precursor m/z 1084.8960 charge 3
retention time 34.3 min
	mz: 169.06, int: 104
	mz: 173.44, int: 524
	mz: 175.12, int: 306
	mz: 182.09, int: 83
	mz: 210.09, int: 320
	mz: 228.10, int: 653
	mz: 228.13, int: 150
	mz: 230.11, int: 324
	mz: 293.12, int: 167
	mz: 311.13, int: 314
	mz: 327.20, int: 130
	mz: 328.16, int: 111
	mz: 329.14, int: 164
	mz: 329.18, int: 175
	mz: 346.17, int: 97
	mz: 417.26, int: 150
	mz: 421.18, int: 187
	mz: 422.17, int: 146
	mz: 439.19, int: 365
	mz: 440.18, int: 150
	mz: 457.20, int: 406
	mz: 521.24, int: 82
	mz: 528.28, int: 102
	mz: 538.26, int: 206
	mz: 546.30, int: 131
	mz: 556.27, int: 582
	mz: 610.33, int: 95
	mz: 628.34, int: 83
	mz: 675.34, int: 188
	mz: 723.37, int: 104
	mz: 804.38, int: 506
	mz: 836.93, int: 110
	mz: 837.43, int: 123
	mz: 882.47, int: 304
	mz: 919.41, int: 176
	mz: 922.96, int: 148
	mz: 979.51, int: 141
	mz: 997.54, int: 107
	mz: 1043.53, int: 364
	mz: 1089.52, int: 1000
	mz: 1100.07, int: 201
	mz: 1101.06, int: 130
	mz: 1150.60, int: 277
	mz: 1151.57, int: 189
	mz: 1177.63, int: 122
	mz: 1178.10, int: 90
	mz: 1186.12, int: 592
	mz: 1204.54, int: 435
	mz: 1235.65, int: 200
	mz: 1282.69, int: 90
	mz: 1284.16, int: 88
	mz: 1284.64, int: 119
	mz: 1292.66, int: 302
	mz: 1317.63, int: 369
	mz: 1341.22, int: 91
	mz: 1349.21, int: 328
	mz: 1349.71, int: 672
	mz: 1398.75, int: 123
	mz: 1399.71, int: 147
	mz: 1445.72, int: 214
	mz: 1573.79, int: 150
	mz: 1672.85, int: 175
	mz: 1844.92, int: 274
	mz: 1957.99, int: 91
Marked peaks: 175.12 [y1 +R], 417.26 [y3 +NK], 546.30 [y4 +E], 675.34 [y5 +E], 804.38 [y6 +E], 919.41 [y7 +D], 1089.52 [y9 +GL], 1204.54 [y10 +D], 1317.63 [y11 +L], 1445.72 [y12 +K], 723.37 [y12(2+)], 1573.79 [y13 +Q], 1672.85 [y14 +V], 836.93 [y14(2+)], 1844.92 [y16 +GD], 922.96 [y16(2+)], 1957.99 [y17 +L], 979.51 [y17(2+)], 1043.53 [y19(2+) +GA], 1100.07 [y20(2+) +L], 1150.60 [y21(2+) +T], 1186.12 [y22(2+) +A], 1235.65 [y23(2+) +V], 1292.66 [y24(2+) +N], 1349.21 [y25(2+) +L], 1398.75 [y26(2+) +V], 228.10 [b2 +(ac)-GQ], 329.14 [b3 +T], 457.20 [b4 +Q], 556.27 [b5 +V], 882.47 [b8 +LNV], 528.28 [y4-H2O], 1284.16 [y24-NH3(2+)], 210.09 [b2-H2O], 311.13 [b3-H2O], 439.19 [b4-H2O], 440.18 [b4-NH3], 538.26 [b5-H2O], 228.13 [QV internal], 230.11 [QT internal], 327.20 [VLN internal], 329.18 [TQV internal], 837.43 [y14(2+) iso1], 1349.71 [y25(2+) iso1]
Best hit: (ac)-GQTQVLNVATLGALGDVQKLDGLDEEENKR - very likely
Mods: acetylation on the N-terminus
Chemical formula: C137H230N40O51
Precursor mass error: +0.9 ppm
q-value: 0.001
Precursor neutral mass: 3251.666 Da
Order not fixed by the main ion series: G1-Q2, G12-A13, G15-D16, G22-L23, N28-K29

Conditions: Sample source (organism): Clostridioides difficile 630. Sample conditions: strain: 630; material: cell lysate; extract: RNA-bait pull-down eluate (streptavidin beads). Protease: trypsin. Setup: Orbitrap Fusion, HCD.